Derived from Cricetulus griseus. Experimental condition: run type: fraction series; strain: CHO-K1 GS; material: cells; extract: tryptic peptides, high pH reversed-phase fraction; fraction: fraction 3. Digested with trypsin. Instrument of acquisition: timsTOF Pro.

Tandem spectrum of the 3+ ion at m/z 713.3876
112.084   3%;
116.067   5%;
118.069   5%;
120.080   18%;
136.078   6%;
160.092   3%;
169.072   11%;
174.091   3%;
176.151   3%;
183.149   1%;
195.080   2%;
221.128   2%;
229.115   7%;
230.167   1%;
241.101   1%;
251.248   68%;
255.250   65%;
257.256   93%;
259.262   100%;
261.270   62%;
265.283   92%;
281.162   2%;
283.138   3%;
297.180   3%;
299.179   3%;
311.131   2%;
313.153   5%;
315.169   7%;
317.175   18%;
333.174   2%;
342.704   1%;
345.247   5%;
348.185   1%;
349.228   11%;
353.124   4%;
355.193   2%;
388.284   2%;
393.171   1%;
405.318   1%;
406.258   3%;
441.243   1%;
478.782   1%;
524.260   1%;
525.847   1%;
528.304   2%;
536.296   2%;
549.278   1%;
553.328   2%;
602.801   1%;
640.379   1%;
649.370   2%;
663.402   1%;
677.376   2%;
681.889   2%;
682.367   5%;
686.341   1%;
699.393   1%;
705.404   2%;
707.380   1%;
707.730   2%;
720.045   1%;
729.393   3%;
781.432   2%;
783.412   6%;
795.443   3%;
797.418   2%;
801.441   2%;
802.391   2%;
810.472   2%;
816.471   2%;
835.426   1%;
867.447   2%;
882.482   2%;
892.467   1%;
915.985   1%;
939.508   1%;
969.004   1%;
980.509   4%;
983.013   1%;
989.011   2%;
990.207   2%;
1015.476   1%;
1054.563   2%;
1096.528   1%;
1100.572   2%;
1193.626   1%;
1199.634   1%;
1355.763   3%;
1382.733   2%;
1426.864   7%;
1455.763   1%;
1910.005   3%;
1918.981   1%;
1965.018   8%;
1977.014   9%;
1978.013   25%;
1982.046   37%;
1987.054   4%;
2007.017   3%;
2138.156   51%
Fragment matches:
- 524.260: y3 +WYR
- 478.782: y4++ +K(+304.21)
- 536.296: y5++ +D
- 1199.634: y6 +Q
- 406.258: b1 +(+304.21)-T
- 553.328: b2 +F
- 682.367: b3 +E
- 783.412: b4 +T
- 882.482: b5 +V
- 939.508: b6 +G
- 1054.563: y5-NH3
- 892.467: b10-NH3++
- 707.380: p-H2O+++
- 120.080: imm(F)
- 136.078: imm(Y)
Candidate: (+304.21)-TFETVGQDK(+304.21)WYR, 0.90
Modified residues: a TMTpro tag on the N-terminus and a TMTpro tag on K9
Elemental formula: C86[13C]14H150N20[15N]4O27
Calculated monoisotopic mass: 2137.1453 Da
Bonds covered: 9 of 11
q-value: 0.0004
Precursor neutral mass: 2137.141 Da